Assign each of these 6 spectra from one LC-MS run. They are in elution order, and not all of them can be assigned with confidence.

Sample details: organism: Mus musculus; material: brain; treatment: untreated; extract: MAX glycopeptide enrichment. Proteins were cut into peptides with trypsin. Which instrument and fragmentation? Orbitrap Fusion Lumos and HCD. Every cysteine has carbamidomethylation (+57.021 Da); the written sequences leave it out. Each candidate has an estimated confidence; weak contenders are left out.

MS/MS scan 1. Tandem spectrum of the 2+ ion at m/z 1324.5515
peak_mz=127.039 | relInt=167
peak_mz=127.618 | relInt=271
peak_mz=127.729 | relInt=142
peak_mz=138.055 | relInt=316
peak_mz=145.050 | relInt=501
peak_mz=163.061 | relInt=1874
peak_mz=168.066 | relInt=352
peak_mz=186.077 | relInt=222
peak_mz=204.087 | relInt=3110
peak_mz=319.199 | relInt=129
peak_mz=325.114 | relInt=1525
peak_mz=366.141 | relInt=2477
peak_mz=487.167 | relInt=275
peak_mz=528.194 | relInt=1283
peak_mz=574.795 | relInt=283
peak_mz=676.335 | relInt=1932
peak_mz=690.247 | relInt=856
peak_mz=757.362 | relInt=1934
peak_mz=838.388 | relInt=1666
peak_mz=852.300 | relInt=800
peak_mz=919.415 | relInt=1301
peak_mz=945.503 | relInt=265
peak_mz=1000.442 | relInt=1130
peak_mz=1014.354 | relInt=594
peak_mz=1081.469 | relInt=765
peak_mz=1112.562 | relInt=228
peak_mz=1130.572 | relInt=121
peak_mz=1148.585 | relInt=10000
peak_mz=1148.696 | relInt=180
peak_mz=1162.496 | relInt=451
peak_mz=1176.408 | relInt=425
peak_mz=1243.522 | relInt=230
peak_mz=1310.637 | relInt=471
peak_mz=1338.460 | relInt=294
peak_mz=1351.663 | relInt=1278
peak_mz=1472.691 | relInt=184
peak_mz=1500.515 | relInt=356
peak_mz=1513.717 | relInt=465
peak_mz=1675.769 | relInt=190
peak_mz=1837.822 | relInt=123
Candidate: unknown

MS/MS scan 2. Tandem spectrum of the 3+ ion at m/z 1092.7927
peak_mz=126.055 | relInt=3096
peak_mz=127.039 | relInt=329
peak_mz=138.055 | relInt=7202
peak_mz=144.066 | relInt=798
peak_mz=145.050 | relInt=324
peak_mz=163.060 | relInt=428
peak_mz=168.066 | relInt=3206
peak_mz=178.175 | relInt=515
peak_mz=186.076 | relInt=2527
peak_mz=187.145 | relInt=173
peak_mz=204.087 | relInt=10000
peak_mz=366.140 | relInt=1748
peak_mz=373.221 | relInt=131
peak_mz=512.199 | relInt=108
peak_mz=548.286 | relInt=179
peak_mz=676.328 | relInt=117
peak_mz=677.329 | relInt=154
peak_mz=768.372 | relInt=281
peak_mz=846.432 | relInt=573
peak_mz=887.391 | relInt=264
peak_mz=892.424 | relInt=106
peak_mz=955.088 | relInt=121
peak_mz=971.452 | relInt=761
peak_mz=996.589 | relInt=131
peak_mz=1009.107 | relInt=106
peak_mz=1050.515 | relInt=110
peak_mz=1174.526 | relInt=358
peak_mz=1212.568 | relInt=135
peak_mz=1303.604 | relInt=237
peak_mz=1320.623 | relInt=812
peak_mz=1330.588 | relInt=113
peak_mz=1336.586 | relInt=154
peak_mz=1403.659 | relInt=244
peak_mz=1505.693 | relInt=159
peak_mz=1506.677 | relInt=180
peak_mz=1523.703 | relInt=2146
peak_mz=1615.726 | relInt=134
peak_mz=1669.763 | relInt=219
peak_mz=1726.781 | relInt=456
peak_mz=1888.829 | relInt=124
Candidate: INNSTNEGMNVK plus an N-glycan near 1956 Da; its composition is open - highly likely, 90%
Fragment matches:
peak_mz=126.055 | relInt=3096 | assignment=?
peak_mz=127.039 | relInt=329 | assignment=?
peak_mz=138.055 | relInt=7202 | assignment=ox HexNAc fragment
peak_mz=144.066 | relInt=798 | assignment=ox HexNAc fragment
peak_mz=145.050 | relInt=324 | assignment=?
peak_mz=163.060 | relInt=428 | assignment=?
peak_mz=168.066 | relInt=3206 | assignment=ox HexNAc-2H2O
peak_mz=178.175 | relInt=515 | assignment=?
peak_mz=186.076 | relInt=2527 | assignment=ox HexNAc-H2O
peak_mz=187.145 | relInt=173 | assignment=?
peak_mz=204.087 | relInt=10000 | assignment=ox HexNAc
peak_mz=366.140 | relInt=1748 | assignment=ox HexHexNAc
peak_mz=373.221 | relInt=131 | assignment=?
peak_mz=512.199 | relInt=108 | assignment=ox HexHexNAcFuc
peak_mz=548.286 | relInt=179 | assignment=y5
peak_mz=676.328 | relInt=117 | assignment=?
peak_mz=677.329 | relInt=154 | assignment=y6
peak_mz=768.372 | relInt=281 | assignment=?
peak_mz=846.432 | relInt=573 | assignment=?
peak_mz=887.391 | relInt=264 | assignment=?
peak_mz=892.424 | relInt=106 | assignment=y8
peak_mz=955.088 | relInt=121 | assignment=?
peak_mz=971.452 | relInt=761 | assignment=?
peak_mz=996.589 | relInt=131 | assignment=?
peak_mz=1009.107 | relInt=106 | assignment=?
peak_mz=1050.515 | relInt=110 | assignment=?
peak_mz=1174.526 | relInt=358 | assignment=b11
peak_mz=1212.568 | relInt=135 | assignment=?
peak_mz=1303.604 | relInt=237 | assignment=?
peak_mz=1320.623 | relInt=812 | assignment=Y0
peak_mz=1330.588 | relInt=113 | assignment=?
peak_mz=1336.586 | relInt=154 | assignment=?
peak_mz=1403.659 | relInt=244 | assignment=?
peak_mz=1505.693 | relInt=159 | assignment=?
peak_mz=1506.677 | relInt=180 | assignment=?
peak_mz=1523.703 | relInt=2146 | assignment=Y1
peak_mz=1615.726 | relInt=134 | assignment=?
peak_mz=1669.763 | relInt=219 | assignment=Y1+Fuc
peak_mz=1726.781 | relInt=456 | assignment=Y2
peak_mz=1888.829 | relInt=124 | assignment=Y3

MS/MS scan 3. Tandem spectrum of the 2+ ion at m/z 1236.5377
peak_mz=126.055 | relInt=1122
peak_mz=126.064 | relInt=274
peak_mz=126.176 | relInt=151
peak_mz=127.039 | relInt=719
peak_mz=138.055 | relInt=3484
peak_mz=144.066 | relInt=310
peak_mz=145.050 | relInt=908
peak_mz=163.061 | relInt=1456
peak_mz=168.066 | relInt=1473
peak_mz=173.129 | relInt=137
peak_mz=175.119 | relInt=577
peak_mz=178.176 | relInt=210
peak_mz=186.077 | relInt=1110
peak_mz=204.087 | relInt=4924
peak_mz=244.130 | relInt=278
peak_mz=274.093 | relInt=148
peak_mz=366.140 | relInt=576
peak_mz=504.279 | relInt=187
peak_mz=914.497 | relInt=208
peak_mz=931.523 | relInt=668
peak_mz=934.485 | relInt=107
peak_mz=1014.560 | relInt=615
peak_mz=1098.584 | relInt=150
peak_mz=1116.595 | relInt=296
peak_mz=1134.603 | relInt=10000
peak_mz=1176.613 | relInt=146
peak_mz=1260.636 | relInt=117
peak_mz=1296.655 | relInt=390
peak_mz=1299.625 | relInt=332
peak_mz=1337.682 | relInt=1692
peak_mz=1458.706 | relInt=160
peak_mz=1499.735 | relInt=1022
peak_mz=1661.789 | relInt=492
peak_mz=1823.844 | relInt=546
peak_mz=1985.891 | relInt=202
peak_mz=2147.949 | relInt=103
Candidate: SINLTLDR with an N-glycan of about 1541 Da, composition not settled - highly likely, 90%
Fragment matches:
peak_mz=126.055 | relInt=1122 | assignment=?
peak_mz=126.064 | relInt=274 | assignment=?
peak_mz=126.176 | relInt=151 | assignment=?
peak_mz=127.039 | relInt=719 | assignment=?
peak_mz=138.055 | relInt=3484 | assignment=ox HexNAc fragment
peak_mz=144.066 | relInt=310 | assignment=ox HexNAc fragment
peak_mz=145.050 | relInt=908 | assignment=?
peak_mz=163.061 | relInt=1456 | assignment=?
peak_mz=168.066 | relInt=1473 | assignment=ox HexNAc-2H2O
peak_mz=173.129 | relInt=137 | assignment=a2
peak_mz=175.119 | relInt=577 | assignment=y1
peak_mz=178.176 | relInt=210 | assignment=?
peak_mz=186.077 | relInt=1110 | assignment=ox HexNAc-H2O
peak_mz=204.087 | relInt=4924 | assignment=ox HexNAc
peak_mz=244.130 | relInt=278 | assignment=y4-17^2+
peak_mz=274.093 | relInt=148 | assignment=?
peak_mz=366.140 | relInt=576 | assignment=ox HexHexNAc
peak_mz=504.279 | relInt=187 | assignment=y4
peak_mz=914.497 | relInt=208 | assignment=?
peak_mz=931.523 | relInt=668 | assignment=Y0
peak_mz=934.485 | relInt=107 | assignment=?
peak_mz=1014.560 | relInt=615 | assignment=?
peak_mz=1098.584 | relInt=150 | assignment=?
peak_mz=1116.595 | relInt=296 | assignment=?
peak_mz=1134.603 | relInt=10000 | assignment=Y1
peak_mz=1176.613 | relInt=146 | assignment=?
peak_mz=1260.636 | relInt=117 | assignment=?
peak_mz=1296.655 | relInt=390 | assignment=?
peak_mz=1299.625 | relInt=332 | assignment=?
peak_mz=1337.682 | relInt=1692 | assignment=Y2
peak_mz=1458.706 | relInt=160 | assignment=?
peak_mz=1499.735 | relInt=1022 | assignment=Y3
peak_mz=1661.789 | relInt=492 | assignment=Y4
peak_mz=1823.844 | relInt=546 | assignment=Y5
peak_mz=1985.891 | relInt=202 | assignment=?
peak_mz=2147.949 | relInt=103 | assignment=?

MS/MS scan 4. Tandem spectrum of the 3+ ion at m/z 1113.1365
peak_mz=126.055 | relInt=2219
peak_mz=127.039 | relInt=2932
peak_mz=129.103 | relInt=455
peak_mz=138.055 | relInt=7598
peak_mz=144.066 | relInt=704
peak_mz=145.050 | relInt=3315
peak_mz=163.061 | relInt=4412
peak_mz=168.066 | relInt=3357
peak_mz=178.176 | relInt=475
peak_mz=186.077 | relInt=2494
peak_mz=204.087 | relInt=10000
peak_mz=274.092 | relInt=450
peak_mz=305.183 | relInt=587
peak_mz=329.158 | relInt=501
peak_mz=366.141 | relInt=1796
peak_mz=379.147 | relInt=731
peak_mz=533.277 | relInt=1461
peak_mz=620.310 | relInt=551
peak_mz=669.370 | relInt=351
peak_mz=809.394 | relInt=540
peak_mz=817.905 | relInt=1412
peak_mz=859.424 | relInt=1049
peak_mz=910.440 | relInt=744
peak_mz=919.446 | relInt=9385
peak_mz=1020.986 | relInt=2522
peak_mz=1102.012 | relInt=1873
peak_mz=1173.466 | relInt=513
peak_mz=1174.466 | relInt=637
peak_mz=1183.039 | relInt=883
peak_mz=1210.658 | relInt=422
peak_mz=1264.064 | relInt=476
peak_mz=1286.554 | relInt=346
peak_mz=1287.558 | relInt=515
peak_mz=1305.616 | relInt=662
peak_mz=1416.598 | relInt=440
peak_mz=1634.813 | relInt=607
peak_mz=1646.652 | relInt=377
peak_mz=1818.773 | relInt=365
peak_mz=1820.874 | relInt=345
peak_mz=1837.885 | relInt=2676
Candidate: RGDLNINMTSPMGTK with an N-glycan of about 1703 Da, composition not settled - highly likely, 90%
Fragment matches:
peak_mz=126.055 | relInt=2219 | assignment=?
peak_mz=127.039 | relInt=2932 | assignment=?
peak_mz=129.103 | relInt=455 | assignment=y1-18
peak_mz=138.055 | relInt=7598 | assignment=ox HexNAc fragment
peak_mz=144.066 | relInt=704 | assignment=ox HexNAc fragment
peak_mz=145.050 | relInt=3315 | assignment=?
peak_mz=163.061 | relInt=4412 | assignment=?
peak_mz=168.066 | relInt=3357 | assignment=ox HexNAc-2H2O
peak_mz=178.176 | relInt=475 | assignment=?
peak_mz=186.077 | relInt=2494 | assignment=ox HexNAc-H2O
peak_mz=204.087 | relInt=10000 | assignment=ox HexNAc
peak_mz=274.092 | relInt=450 | assignment=?
peak_mz=305.183 | relInt=587 | assignment=y3
peak_mz=329.158 | relInt=501 | assignment=b3
peak_mz=366.141 | relInt=1796 | assignment=ox HexHexNAc
peak_mz=379.147 | relInt=731 | assignment=?
peak_mz=533.277 | relInt=1461 | assignment=y5
peak_mz=620.310 | relInt=551 | assignment=y6
peak_mz=669.370 | relInt=351 | assignment=b6
peak_mz=809.394 | relInt=540 | assignment=?
peak_mz=817.905 | relInt=1412 | assignment=Y0^2+
peak_mz=859.424 | relInt=1049 | assignment=?
peak_mz=910.440 | relInt=744 | assignment=?
peak_mz=919.446 | relInt=9385 | assignment=Y1^2+
peak_mz=1020.986 | relInt=2522 | assignment=Y2^2+
peak_mz=1102.012 | relInt=1873 | assignment=Y3^2+
peak_mz=1173.466 | relInt=513 | assignment=?
peak_mz=1174.466 | relInt=637 | assignment=?
peak_mz=1183.039 | relInt=883 | assignment=Y4^2+
peak_mz=1210.658 | relInt=422 | assignment=?
peak_mz=1264.064 | relInt=476 | assignment=Y5^2+
peak_mz=1286.554 | relInt=346 | assignment=?
peak_mz=1287.558 | relInt=515 | assignment=?
peak_mz=1305.616 | relInt=662 | assignment=?
peak_mz=1416.598 | relInt=440 | assignment=?
peak_mz=1634.813 | relInt=607 | assignment=Y0
peak_mz=1646.652 | relInt=377 | assignment=?
peak_mz=1818.773 | relInt=365 | assignment=?
peak_mz=1820.874 | relInt=345 | assignment=?
peak_mz=1837.885 | relInt=2676 | assignment=Y1

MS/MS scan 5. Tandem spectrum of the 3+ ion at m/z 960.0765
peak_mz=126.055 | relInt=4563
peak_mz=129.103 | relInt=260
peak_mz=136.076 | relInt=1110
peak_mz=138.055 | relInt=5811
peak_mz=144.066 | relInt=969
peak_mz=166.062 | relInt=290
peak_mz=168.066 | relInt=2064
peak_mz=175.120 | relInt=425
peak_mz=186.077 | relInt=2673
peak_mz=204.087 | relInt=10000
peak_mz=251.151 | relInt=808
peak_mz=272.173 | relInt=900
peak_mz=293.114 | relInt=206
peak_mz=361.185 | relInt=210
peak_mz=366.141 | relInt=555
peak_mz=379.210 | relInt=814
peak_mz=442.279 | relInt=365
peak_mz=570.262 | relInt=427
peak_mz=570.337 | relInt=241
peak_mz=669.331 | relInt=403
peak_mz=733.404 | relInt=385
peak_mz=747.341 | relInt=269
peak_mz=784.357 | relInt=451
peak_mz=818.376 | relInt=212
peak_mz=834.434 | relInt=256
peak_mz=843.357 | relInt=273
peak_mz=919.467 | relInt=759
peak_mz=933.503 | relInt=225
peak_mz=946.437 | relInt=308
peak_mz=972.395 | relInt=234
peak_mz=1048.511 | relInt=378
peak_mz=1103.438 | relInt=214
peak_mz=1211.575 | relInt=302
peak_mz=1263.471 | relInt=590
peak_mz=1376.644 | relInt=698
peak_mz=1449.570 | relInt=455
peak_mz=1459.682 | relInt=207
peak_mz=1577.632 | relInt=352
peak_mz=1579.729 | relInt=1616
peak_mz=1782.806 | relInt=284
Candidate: TN(HexNAc5Hex3)YTIDVYEMK - highly likely, 90%
Mods: an N-glycan of composition HexNAc5Hex3 on N2
Intensity explained: 66%
Fragment matches:
peak_mz=126.055 | relInt=4563 | assignment=?
peak_mz=129.103 | relInt=260 | assignment=y1-18
peak_mz=136.076 | relInt=1110 | assignment=imm(Y)
peak_mz=138.055 | relInt=5811 | assignment=ox HexNAc fragment
peak_mz=144.066 | relInt=969 | assignment=ox HexNAc fragment
peak_mz=166.062 | relInt=290 | assignment=?
peak_mz=168.066 | relInt=2064 | assignment=ox HexNAc-2H2O
peak_mz=175.120 | relInt=425 | assignment=?
peak_mz=186.077 | relInt=2673 | assignment=ox HexNAc-H2O
peak_mz=204.087 | relInt=10000 | assignment=ox HexNAc
peak_mz=251.151 | relInt=808 | assignment=?
peak_mz=272.173 | relInt=900 | assignment=?
peak_mz=293.114 | relInt=206 | assignment=YE internal
peak_mz=361.185 | relInt=210 | assignment=?
peak_mz=366.141 | relInt=555 | assignment=ox HexHexNAc
peak_mz=379.210 | relInt=814 | assignment=?
peak_mz=442.279 | relInt=365 | assignment=?
peak_mz=570.262 | relInt=427 | assignment=y4
peak_mz=570.337 | relInt=241 | assignment=?
peak_mz=669.331 | relInt=403 | assignment=y5
peak_mz=733.404 | relInt=385 | assignment=?
peak_mz=747.341 | relInt=269 | assignment=?
peak_mz=784.357 | relInt=451 | assignment=y6
peak_mz=818.376 | relInt=212 | assignment=?
peak_mz=834.434 | relInt=256 | assignment=?
peak_mz=843.357 | relInt=273 | assignment=?
peak_mz=919.467 | relInt=759 | assignment=?
peak_mz=933.503 | relInt=225 | assignment=?
peak_mz=946.437 | relInt=308 | assignment=?
peak_mz=972.395 | relInt=234 | assignment=?
peak_mz=1048.511 | relInt=378 | assignment=?
peak_mz=1103.438 | relInt=214 | assignment=?
peak_mz=1211.575 | relInt=302 | assignment=?
peak_mz=1263.471 | relInt=590 | assignment=?
peak_mz=1376.644 | relInt=698 | assignment=Y0
peak_mz=1449.570 | relInt=455 | assignment=?
peak_mz=1459.682 | relInt=207 | assignment=?
peak_mz=1577.632 | relInt=352 | assignment=?
peak_mz=1579.729 | relInt=1616 | assignment=Y1
peak_mz=1782.806 | relInt=284 | assignment=Y2

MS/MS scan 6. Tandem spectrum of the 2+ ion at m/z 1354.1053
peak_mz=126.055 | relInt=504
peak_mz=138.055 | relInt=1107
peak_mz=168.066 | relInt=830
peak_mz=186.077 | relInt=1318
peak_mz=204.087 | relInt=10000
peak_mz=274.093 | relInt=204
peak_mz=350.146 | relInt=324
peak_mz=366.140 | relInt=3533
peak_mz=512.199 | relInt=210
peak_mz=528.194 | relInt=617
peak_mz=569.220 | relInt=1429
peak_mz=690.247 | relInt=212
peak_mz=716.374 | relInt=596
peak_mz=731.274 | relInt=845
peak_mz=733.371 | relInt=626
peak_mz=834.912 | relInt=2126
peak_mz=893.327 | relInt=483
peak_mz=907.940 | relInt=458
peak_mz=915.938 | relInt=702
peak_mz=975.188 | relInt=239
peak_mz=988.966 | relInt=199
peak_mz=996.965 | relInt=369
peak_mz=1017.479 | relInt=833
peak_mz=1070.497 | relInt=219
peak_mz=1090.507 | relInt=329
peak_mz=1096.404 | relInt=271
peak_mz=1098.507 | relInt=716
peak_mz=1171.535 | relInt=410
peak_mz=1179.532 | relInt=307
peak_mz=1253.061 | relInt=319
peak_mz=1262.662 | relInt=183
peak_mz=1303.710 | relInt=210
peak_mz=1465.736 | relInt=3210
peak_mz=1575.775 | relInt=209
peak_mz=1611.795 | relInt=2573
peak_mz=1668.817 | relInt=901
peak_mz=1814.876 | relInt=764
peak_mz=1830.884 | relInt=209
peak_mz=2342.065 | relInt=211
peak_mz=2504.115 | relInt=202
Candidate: unassigned